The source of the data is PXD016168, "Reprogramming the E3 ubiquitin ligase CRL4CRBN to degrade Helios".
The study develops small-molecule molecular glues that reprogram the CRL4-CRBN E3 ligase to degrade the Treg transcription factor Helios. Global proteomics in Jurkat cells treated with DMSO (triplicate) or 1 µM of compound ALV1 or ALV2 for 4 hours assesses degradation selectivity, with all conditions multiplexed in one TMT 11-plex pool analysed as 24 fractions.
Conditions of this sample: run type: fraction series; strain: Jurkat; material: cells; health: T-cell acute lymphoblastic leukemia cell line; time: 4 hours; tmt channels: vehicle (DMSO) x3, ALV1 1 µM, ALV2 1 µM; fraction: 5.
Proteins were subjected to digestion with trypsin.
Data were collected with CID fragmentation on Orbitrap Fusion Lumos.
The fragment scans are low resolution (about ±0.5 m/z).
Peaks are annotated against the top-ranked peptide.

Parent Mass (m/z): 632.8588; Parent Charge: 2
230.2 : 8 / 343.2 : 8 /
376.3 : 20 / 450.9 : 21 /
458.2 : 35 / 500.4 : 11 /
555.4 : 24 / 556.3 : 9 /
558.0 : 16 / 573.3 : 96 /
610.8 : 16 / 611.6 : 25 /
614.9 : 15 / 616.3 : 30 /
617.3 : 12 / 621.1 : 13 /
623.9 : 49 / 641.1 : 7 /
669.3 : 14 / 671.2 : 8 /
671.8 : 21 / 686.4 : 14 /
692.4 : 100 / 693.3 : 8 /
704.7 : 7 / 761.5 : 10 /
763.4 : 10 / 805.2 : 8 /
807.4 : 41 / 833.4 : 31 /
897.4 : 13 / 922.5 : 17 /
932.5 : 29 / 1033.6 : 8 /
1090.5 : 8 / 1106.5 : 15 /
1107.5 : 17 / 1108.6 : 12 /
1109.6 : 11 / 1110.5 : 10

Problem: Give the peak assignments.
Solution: 692.4 [y6], 573.3 [b3], 623.9 [precursor-18(2+)], 807.4 [y7], 458.2 [b2], 833.4 [b5], 932.5 [b6], 555.4 [b3-18], 922.5 [y8], 686.4 [b4], 556.3 [b3-18 13C], 693.3 [y6 13C], 1090.5 [b8], 1033.6 [b7], 343.2 [b1]

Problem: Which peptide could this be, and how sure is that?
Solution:
- [TMT6plex]-LDDLFVTGR [0.99]

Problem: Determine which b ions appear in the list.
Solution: b1, b2, b3, b4, b5, b6, b7 and b8.

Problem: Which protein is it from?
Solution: U7 snRNA-associated Sm-like protein LSm10 (LSM10, Q969L4), residues 69 to 77.